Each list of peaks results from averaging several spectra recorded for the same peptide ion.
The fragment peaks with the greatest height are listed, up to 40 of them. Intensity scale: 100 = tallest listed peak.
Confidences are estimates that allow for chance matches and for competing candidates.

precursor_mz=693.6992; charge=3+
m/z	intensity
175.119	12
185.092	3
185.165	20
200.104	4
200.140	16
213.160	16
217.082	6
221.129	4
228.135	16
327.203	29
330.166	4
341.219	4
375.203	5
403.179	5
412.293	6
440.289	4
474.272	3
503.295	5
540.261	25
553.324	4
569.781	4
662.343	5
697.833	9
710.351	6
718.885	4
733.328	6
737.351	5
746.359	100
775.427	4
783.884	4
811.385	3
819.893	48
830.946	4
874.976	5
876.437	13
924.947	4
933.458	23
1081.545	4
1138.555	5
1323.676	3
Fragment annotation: {"y1 +R": 175.119, "y4 +LQH": 553.324, "y9": 1081.545, "b2 +TD": 217.082, "b3 +I": 330.166, "y14-H2O++": 830.946}
Proposed sequence: TDIAQLLGK[Carboxymethyl]DADNLLQHR
Reliability: good, 90%
Lower-ranked matches: none found
Modified residues: carboxymethylation on K9; Bonds covered: 5 of 17; Protein: Fructose-bisphosphate aldolase class 1 (fbaB, P0A991); Location: 2-19; Organism: Escherichia coli; Residues whose order the peaks leave open: T1-D2, A4-K9, D10-L14, L15-H17

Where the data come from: In terms of species, the sample is from Escherichia coli. Fragmentation was done with HCD.